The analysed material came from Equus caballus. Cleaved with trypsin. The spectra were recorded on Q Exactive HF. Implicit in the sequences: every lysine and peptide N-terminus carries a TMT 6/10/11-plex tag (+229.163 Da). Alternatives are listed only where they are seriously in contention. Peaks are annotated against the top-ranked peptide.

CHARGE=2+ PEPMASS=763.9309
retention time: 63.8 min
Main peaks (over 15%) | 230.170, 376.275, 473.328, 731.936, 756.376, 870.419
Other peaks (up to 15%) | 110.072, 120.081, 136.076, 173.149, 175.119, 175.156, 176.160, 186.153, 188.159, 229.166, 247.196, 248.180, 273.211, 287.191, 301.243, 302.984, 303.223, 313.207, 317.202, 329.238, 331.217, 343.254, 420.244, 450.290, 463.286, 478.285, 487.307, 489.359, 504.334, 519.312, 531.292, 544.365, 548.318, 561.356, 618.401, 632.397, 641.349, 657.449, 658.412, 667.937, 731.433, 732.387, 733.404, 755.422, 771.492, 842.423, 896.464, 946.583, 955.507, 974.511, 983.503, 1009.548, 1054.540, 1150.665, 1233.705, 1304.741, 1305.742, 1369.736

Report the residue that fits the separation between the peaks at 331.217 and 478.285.
A residue mass of 147.068, that of phenylalanine (F), matches the observed gap of 147.068.

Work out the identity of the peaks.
{"y1 +K": 376.275, "y2 +P": 473.328, "y3 +A": 544.365, "y4 +L": 657.449, "y5 +N": 771.492, "b1 +T": 331.217, "b2 +F": 478.285, "b3 +Y": 641.349, "b4 +D": 756.376, "b5 +N": 870.419, "b6 +L": 983.503, "b7 +A": 1054.540, "a1": 303.223, "a2": 450.290, "a5": 842.423, "a6": 955.507, "prec-NH3++": 755.422, "imm F": 120.081, "imm Y": 136.076, "tag ion": 230.170}

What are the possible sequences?
TFYDNLAPK (prob. 0.99)

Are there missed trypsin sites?
No missed cleavages.

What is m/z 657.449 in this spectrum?
Assignment for m/z 657.449: y4, i.e. the last 4 residues (LAPK), charge 1+.